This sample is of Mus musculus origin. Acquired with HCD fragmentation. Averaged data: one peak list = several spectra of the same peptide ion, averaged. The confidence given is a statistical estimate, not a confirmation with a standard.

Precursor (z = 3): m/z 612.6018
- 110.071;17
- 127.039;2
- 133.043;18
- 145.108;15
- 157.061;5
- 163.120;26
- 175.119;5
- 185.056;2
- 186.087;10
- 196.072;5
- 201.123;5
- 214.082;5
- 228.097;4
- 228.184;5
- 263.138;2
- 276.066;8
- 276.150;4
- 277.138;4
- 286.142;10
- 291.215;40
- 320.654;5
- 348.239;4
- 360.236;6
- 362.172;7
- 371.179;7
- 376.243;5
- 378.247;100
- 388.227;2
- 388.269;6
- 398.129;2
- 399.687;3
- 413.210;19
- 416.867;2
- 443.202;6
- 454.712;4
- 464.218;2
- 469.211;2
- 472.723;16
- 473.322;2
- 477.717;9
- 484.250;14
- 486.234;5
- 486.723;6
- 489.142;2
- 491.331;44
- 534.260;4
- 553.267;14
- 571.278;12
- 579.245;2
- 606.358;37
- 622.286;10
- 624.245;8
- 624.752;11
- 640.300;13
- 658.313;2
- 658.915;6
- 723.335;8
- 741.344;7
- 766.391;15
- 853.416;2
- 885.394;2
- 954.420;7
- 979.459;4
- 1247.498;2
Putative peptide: (itraq4)-MHASS(ph)TGSSC(cam)DLSK(itraq4) (prob. 55%) / (itraq4)-MHASST(ph)GSSC(cam)DLSK(itraq4) (prob. 30%) / (itraq4)-MHAS(ph)STGSSC(cam)DLSK(itraq4) (prob. 10%)
The fragments leave the site open.
Ion assignments (best match): 291.215: y(1)+, 378.247: y(2)+, 491.331: y(3)+, 606.358: y(4)+, 766.391: y(5)+, 853.416: y(6)+, 276.150: b(1)+, 413.210: b(2)+, 484.250: b(3)+, 571.278: b(4)+, 286.142: b(4)++, 360.236: y(2)-H2O+, 473.322: y(3)-H2O+, 979.459: y(8)-H2O+, 624.752: y(10)-NH3++, 553.267: b(4)-H2O+, 277.138: b(4)-H2O++, 640.300: b(5)-H3PO4+, 320.654: b(5)-H3PO4++, 741.344: b(6)-H3PO4+, 371.179: b(6)-H3PO4++, 399.687: b(7)-H3PO4++, 885.394: b(8)-H3PO4+, 443.202: b(8)-H3PO4++, 486.723: b(9)-H3PO4++, 1247.498: b(11)-H3PO4+, 624.245: b(11)-H3PO4++, 201.123: internal LS, 276.066: internal C(cam)D, 110.071: Imm-H, 133.043: Imm-C(cam), 145.108: intact tag